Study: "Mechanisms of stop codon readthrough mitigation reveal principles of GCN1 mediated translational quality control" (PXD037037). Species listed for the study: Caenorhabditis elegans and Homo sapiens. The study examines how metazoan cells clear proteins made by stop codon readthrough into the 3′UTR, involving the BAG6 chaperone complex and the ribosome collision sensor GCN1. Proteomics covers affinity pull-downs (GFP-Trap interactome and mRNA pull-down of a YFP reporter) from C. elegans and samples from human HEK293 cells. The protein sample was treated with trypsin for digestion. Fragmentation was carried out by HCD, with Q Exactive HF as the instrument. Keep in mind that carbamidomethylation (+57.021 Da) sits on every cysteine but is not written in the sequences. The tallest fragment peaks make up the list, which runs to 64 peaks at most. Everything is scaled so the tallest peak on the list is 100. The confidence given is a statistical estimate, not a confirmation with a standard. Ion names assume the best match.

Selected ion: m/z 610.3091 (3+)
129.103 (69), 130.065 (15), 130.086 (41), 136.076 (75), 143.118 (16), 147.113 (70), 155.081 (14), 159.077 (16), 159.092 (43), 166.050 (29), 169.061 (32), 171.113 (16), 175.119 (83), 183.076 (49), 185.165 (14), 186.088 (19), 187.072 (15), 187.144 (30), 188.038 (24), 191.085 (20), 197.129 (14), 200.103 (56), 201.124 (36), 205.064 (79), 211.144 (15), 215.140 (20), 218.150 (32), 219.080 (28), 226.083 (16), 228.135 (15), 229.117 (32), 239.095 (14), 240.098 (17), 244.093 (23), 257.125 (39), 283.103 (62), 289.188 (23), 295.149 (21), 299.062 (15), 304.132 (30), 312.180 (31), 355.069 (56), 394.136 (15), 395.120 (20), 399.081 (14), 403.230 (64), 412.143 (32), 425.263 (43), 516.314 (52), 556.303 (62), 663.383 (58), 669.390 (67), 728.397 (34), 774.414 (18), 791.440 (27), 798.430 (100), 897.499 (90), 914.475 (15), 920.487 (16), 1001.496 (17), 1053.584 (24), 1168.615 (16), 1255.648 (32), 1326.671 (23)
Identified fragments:
175.119 → y1
183.076 → b2-NH3
200.103 → b2
240.098 → b3-NH3
257.125 → b3
295.149 → y2-NH3
304.132 → GM(ox)V internal
312.180 → y2
425.263 → y3
556.303 → y4
669.390 → y5
798.430 → y6
897.499 → y7
1053.584 → y9
1168.615 → y10
1255.648 → y11
Ranking:
* AQGM(ox)VASDGVVEIMLHR	99%
Modifications: oxidation on M4 | Precursor mass error: +4.6 ppm | Share of listed intensity explained: 34% | Bonds covered: 12 of 16 | From protein: Alpha-mannosidase (aman-1, Q20829) | Location: 765-781 | Residues whose order the peaks leave open: A1-Q2, M4-A6, G9-V10